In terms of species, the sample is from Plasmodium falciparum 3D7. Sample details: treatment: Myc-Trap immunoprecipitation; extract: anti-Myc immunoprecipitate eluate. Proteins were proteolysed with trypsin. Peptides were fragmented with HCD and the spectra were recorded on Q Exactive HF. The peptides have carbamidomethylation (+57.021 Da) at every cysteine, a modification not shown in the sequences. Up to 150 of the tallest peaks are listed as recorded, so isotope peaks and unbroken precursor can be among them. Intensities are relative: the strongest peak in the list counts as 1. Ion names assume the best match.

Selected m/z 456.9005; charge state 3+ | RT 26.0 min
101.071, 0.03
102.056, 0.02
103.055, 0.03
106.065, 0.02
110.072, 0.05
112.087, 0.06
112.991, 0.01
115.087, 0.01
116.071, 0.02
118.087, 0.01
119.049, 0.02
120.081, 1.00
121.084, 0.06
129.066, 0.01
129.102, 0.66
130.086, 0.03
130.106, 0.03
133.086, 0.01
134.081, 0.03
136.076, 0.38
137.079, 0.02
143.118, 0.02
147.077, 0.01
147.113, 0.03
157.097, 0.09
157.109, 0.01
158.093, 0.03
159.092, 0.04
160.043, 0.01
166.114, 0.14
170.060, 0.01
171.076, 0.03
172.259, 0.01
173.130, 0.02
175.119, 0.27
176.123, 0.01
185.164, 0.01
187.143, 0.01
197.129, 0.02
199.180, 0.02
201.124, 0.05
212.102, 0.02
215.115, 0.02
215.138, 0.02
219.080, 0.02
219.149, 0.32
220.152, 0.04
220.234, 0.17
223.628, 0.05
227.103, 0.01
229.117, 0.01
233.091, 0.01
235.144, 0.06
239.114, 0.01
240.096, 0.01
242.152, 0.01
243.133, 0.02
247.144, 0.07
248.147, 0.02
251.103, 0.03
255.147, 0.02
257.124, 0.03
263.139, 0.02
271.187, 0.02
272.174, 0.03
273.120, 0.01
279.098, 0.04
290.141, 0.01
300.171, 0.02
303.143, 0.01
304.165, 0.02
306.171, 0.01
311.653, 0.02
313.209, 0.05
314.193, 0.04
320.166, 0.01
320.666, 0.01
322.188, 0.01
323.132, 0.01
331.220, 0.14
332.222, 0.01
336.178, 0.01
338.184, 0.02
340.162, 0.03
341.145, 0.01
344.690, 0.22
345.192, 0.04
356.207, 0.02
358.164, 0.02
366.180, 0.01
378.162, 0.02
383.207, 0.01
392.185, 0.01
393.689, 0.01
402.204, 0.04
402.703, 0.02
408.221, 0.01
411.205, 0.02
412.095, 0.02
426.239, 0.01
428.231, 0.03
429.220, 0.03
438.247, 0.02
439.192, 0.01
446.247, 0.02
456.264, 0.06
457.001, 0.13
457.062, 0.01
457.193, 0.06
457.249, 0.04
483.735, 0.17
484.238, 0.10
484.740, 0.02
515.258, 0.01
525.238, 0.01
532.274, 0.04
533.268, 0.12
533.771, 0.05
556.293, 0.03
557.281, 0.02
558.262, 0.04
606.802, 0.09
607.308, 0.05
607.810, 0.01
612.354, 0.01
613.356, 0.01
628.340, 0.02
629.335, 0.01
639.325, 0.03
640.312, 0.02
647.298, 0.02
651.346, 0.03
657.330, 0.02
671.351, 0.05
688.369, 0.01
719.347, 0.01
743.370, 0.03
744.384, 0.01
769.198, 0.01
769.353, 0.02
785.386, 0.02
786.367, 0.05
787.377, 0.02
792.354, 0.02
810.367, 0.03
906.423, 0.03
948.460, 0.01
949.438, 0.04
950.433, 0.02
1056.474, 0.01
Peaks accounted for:
ion	m/z
y(1)	175.119
y(2)	331.220
y(2)++	166.114
y(3)	446.247
y(3)++	223.628
y(5)	688.369
y(5)++	344.690
y(6)++	402.204
y(7)++	483.735
y(8)++	533.268
y(9)++	606.802
b(2)	157.097
b(3)	304.165
y(1)-H2O	157.109
y(1)-NH3	158.093
y(2)-H2O	313.209
y(2)-NH3	314.193
y(3)-NH3	429.220
y(3)-NH3++	215.115
y(4)-H2O	557.281
y(4)-NH3	558.262
y(5)-NH3	671.351
y(5)-NH3++	336.178
y(6)-H2O	785.386
y(6)-NH3	786.367
y(6)-NH3++	393.689
y(7)-H2O	948.460
y(7)-NH3	949.438
a(2)	129.102
int DI-CO	201.124
int IE-CO	215.138
int VF-CO	219.149
int DI	229.117
int VY-CO	235.144
int IE	243.133
int VF	247.144
int YD-CO	251.103
int VY	263.139
int YD	279.098
int DIE	358.164
Imm-E	102.056
Imm-R-NH3	112.087
Imm-F	120.081
Imm-Y	136.076
Imm-F M+1	121.084
a(2) M+1	130.106
Imm-Y M+1	137.079
y(1) M+1	176.123
int VF-CO M+1	220.152
int VF M+1	248.147
y(2) M+1	332.222
y(5)++ M+1	345.192
y(6)++ M+1	402.703
y(7)++ M+1	484.238
y(7)++ M+2	484.740
y(8)++ M+1	533.771
y(9)++ M+1	607.308
y(9)++ M+2	607.810
y(6)-NH3 M+1	787.377
Shortlist:
1. GVFVYDIEDRR (0.99)
Modifications: none
Monoisotopic mass: 1367.6834 Da
Error: -2.7 ppm
Backbone bonds with an ion: 8 of 10
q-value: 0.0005
Neutral mass: 1367.680 Da